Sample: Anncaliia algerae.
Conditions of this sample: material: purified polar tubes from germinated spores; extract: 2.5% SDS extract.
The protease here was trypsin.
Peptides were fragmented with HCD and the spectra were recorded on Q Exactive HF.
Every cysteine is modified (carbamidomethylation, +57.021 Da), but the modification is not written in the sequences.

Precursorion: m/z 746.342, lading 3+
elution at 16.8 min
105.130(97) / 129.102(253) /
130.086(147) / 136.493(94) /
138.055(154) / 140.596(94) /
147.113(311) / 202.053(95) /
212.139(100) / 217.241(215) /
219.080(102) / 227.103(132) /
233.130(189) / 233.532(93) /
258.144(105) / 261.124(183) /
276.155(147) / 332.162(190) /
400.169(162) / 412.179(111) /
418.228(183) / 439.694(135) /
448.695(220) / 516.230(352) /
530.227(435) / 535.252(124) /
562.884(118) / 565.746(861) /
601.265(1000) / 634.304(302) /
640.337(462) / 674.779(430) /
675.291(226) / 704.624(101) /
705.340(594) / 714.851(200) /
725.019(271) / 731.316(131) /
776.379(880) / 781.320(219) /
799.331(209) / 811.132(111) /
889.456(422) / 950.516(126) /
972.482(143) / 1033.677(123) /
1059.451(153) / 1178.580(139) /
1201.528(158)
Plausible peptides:
#1 SHRDESSPYAAM[Oxidation]LAATDAAEK (prob. 99%)
Mods: oxidation on M12
Chemical formula: C92H145N27O36S
Taxon: Anncaliia algerae
Neutral mass: 2236.004 Da
Residues the ladder does not order: S1-S7, T16-D17
Explained peaks: 147.113 is y1+; 276.155 is y2+; 418.228 is y4+; 634.304 is y6+; 705.340 is y7+; 776.379 is y8+; 889.456 is y9+; 1178.580 is y12+; 799.331 is b7+; 400.169 is b7++; 448.695 is b8++; 1059.451 is b9+; 530.227 is b9++; 565.746 is b10++; 1201.528 is b11+; 601.265 is b11++; 674.779 is b12++; 731.316 is b13++; 129.102 is y1-H2O+; 130.086 is y1-NH3+; 258.144 is y2-H2O+; 516.230 is y5-NH3+; 781.320 is b7-H2O+; 439.694 is b8-H2O++; 219.080 is AM[Oxidation] internal; 233.130 is PY-CO internal; 261.124 is PY internal; 332.162 is PYA internal